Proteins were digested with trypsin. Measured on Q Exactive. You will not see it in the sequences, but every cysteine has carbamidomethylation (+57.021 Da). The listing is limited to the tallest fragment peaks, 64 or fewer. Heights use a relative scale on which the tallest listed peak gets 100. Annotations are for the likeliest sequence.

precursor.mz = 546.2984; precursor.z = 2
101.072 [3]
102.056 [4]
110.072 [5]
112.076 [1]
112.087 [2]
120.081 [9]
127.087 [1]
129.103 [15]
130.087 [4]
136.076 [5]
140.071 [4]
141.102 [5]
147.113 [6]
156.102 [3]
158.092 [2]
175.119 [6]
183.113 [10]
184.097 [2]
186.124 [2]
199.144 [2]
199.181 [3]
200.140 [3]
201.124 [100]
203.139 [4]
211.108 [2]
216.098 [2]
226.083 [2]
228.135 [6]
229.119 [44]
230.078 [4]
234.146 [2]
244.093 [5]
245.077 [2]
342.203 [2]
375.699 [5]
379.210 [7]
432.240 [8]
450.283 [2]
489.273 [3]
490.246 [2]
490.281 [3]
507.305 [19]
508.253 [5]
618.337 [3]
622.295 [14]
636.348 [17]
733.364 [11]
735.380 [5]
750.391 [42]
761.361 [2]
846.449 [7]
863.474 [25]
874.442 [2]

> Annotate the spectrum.
y1 at 147.113 | y3 at 450.283 | y4 at 507.305 | y5 at 636.348 | y6 at 750.391 | y6^2 at 375.699 | y7 at 863.474 | y7^2 at 432.240 | b2 at 229.119 | b3 at 342.203 | y1-H2O at 129.103 | y1-NH3 at 130.087 | y4-NH3 at 490.281 | y5-H2O at 618.337 | y6-NH3 at 733.364 | y7-NH3 at 846.449 | b2-H2O at 211.108 | a2 at 201.124 | internal LN-CO at 200.140 | internal NE-CO at 216.098 | internal NE-H2O at 226.083 | internal LN at 228.135 | internal NE at 244.093 | imm(E) at 102.056 | imm(R-NH3) at 112.087 | imm(F) at 120.081

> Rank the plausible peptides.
{"DLLNEGFRK": 0.99}

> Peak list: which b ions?
b2 and b3.

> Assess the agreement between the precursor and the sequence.
theoretical_mz=546.2958; error=+4.7 ppm.

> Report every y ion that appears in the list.
y1, y3, y4, y5, y6 and y7.